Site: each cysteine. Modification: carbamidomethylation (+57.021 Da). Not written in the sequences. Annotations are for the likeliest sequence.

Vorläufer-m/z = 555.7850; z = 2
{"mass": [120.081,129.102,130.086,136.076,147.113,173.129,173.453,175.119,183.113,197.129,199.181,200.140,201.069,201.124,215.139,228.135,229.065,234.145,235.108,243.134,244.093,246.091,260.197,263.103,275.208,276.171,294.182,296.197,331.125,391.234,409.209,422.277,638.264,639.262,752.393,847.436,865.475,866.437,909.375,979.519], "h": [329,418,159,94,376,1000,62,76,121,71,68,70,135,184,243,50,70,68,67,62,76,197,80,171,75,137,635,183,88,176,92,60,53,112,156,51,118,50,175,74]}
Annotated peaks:
120.081 imm(F)
129.102 y1-H2O
130.086 y1-NH3
147.113 y1
229.065 b2-NH3
246.091 b2
275.208 y2
331.125 int(SNE)
422.277 y3
752.393 y6
865.475 y7
979.519 y8
Top hit: MNLSNEFKK
Chance of being right: 0.99
Formula: C48H79N13O15S | Monoisotopic mass: 1109.5539 Da | Cleavages seen: 6 of 8 | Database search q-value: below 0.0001 | Protein match: Glutathione hydrolase proenzyme (ggt, D5REB7) | Residues: 175-183 | Protein's organism: Fusobacterium nucleatum | Residues the ladder does not order: S4-E6

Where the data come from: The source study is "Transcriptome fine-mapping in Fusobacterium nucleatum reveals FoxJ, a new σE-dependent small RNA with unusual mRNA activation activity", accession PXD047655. Source organism: Fusobacterium nucleatum subsp. nucleatum ATCC 23726. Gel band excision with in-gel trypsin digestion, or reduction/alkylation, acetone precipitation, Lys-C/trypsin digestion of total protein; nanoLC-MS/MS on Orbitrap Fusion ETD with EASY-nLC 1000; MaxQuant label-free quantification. Sample details: strain: ATCC 23726; material: cells; genome: NZ_CP028109.1. Digestion enzyme: trypsin. The measurements used Orbitrap Fusion as the mass spectrometer and HCD for fragmentation.